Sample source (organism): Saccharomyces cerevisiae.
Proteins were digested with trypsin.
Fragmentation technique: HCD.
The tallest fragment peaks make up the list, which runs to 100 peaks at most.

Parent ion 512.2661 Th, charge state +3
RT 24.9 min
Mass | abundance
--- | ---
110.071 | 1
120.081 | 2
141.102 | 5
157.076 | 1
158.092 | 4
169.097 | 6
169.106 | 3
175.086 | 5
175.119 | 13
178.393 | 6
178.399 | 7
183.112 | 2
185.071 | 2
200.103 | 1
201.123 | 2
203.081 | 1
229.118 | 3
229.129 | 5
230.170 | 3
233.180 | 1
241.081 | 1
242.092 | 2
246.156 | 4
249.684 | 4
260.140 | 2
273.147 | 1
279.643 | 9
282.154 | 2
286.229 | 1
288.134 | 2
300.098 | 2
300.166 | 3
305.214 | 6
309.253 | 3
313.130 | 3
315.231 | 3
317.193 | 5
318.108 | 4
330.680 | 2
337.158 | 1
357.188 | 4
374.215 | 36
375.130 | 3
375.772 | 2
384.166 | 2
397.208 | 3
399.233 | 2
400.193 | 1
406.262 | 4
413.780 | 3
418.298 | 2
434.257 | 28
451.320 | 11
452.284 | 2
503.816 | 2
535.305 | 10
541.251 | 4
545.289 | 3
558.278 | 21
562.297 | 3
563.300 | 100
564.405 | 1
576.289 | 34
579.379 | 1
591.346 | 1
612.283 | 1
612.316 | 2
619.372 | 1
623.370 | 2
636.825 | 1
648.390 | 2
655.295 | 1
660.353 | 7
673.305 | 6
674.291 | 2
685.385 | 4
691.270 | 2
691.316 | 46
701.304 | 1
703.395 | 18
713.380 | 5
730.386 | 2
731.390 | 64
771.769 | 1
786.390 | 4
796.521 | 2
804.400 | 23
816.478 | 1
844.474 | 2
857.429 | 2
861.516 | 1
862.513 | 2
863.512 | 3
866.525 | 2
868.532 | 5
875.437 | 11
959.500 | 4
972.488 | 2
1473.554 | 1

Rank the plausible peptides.
* (tmtpro)-EEPALDW(ox)GAAR | 90%

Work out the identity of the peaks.
141.102 is PA-CO internal, 158.092 is y1-NH3, 169.097 is PA internal, 175.119 is y1, 200.103 is GAA internal, 201.123 is LD-CO internal, 229.118 is LD internal, 229.129 is y2-NH3, 246.156 is y2, 300.166 is y3-NH3, 305.214 is intact tag, 317.193 is y3, 318.108 is DW(ox) internal, 337.158 is y6-H2O++, 357.188 is y4-NH3, 374.215 is y4, 375.130 is DW(ox)G internal, 397.208 is PALD internal, 406.262 is a1, 434.257 is b1, 535.305 is a2, 545.289 is b2-H2O, 563.300 is b2, 576.289 is y5, 660.353 is b3, 673.305 is y6-H2O, 674.291 is y6-NH3, 691.316 is y6, 703.395 is a4, 713.380 is b4-H2O, 731.390 is b4, 786.390 is y7-H2O, 804.400 is y7, 816.478 is a5, 844.474 is b5, 857.429 is y8-H2O, 875.437 is y8, 959.500 is b6, 972.488 is y9

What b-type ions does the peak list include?
b1, b2, b3, b4, b5 and b6.

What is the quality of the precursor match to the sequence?
The error is +1.1 ppm, given a calculated m/z of 512.2655.